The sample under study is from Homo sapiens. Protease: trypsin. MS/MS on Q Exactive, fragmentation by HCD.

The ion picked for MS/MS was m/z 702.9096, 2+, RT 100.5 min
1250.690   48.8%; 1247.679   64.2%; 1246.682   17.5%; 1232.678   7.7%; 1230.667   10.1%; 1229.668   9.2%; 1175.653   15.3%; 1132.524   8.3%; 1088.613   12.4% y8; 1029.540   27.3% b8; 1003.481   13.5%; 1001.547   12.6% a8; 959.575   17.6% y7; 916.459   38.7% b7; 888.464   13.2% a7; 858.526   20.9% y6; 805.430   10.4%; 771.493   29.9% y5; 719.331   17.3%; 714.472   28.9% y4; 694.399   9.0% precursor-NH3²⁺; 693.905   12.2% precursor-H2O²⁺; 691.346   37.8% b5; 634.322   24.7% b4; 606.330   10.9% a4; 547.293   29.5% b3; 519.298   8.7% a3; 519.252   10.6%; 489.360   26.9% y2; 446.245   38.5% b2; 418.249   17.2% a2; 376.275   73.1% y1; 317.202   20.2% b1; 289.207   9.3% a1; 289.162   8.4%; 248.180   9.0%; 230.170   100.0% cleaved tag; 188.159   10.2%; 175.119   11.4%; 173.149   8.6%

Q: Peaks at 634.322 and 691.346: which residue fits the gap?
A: Gap of 57.024 observed, consistent with residue mass 57.021 for glycine (G).

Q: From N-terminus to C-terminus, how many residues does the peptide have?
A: The peptide has 9 residues.

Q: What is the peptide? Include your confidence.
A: [TMT6plex]-SETSGPQIK[TMT6plex]
P(correct): 99%

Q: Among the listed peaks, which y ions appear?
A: y1, y2, y4, y5, y6, y7 and y8.

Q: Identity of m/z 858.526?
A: The ion y6 accounts for m/z 858.526: the last 6 residues (SGPQIK), charge 1+.